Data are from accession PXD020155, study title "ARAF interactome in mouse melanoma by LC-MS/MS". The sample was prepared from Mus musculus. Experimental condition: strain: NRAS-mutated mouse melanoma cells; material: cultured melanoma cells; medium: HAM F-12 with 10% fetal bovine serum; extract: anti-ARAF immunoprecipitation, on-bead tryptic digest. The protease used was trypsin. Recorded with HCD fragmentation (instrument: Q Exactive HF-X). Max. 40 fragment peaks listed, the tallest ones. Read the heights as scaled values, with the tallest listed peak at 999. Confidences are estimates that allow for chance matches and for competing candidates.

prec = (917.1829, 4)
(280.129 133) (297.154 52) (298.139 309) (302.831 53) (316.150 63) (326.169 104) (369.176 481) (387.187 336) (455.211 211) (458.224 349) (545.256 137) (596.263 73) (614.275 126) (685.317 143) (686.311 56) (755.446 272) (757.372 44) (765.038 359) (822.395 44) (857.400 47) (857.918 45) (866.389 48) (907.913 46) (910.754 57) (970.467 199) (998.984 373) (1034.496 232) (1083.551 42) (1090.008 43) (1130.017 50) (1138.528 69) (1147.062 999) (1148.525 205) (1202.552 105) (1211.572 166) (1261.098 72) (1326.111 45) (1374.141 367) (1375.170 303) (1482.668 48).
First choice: [Acetyl]-ATTAASSASEPEVEPQAGPEAEGEEDEAKPAGVQRK (prob. 90%)
Mods: acetylation on the N-terminus | Elemental formula: C151H241N43O63 | Theoretical neutral mass: 3664.6976 Da | Error: +1.3 ppm | Share of listed intensity explained: 81% | Cleavages seen: 13 of 35 | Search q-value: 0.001 | Protein's organism: Mus musculus
Peak assignments: PQA internal 297.154 | b3-H2O 298.139 | b3 316.150 | PEV internal 326.169 | b4-H2O 369.176 | b4 387.187 | EPEV internal 455.211 | b5 458.224 | b6 545.256 | b7-H2O 614.275 | b8-H2O 685.317 | y7 755.446 | y14 2+ 757.372 | y22 3+ 765.038 | y18 2+ 970.467 | y19 2+ 998.984 | y20 2+ 1034.496 | y21-NH3 2+ 1090.008 | y22-NH3 2+ 1138.528 | y22 2+ 1147.062 | y23-H2O 2+ 1202.552 | y23 2+ 1211.572 | y24 2+ 1261.098 | y26 2+ 1374.141